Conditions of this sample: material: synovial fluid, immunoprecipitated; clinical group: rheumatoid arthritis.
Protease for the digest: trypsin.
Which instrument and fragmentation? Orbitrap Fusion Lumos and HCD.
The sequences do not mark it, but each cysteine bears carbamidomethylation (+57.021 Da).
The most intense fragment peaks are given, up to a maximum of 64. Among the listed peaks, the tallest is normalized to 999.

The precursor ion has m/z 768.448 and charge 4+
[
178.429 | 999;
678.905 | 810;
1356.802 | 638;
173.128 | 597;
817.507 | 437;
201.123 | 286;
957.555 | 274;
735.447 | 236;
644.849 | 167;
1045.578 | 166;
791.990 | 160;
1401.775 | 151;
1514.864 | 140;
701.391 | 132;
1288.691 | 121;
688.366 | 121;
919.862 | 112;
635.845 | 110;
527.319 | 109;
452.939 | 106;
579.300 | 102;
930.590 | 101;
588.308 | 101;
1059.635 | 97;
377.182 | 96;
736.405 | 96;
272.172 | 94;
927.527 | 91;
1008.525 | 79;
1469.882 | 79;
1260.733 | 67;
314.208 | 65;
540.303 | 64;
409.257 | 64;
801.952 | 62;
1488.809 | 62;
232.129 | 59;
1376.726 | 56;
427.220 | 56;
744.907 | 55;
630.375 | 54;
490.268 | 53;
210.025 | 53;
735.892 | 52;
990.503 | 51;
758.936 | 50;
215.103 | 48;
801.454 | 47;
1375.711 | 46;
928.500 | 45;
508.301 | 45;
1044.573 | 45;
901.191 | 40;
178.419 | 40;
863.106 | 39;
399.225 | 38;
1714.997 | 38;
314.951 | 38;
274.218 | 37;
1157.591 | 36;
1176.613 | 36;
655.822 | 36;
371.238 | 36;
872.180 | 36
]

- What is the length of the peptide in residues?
  It contains 28 residues.

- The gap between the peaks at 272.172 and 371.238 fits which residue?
  Observed difference: 99.066. Matching residue: valine (V). Residue mass: 99.068.

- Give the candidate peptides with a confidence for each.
  #1 SILGSDVRVPSYTLILPSLELPVLHVPR (0.99)

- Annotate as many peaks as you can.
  {"678.905": "y12++", "1356.802": "y12", "173.128": "a2", "817.507": "y7", "201.123": "b2", "957.555": "y26+++", "735.447": "y13++", "791.990": "y14++", "688.366": "b13++", "919.862": "y25+++", "452.939": "y12+++", "930.590": "y8", "1059.635": "y9", "272.172": "y2", "927.527": "b9", "1469.882": "y13", "314.208": "b3", "540.303": "internal PSLEL", "409.257": "y7++", "801.952": "b15++ M+1", "1488.809": "b14", "427.220": "internal PSLE", "744.907": "b14++", "630.375": "y11++", "215.103": "internal DV", "801.454": "b15++", "508.301": "y4", "371.238": "y3"}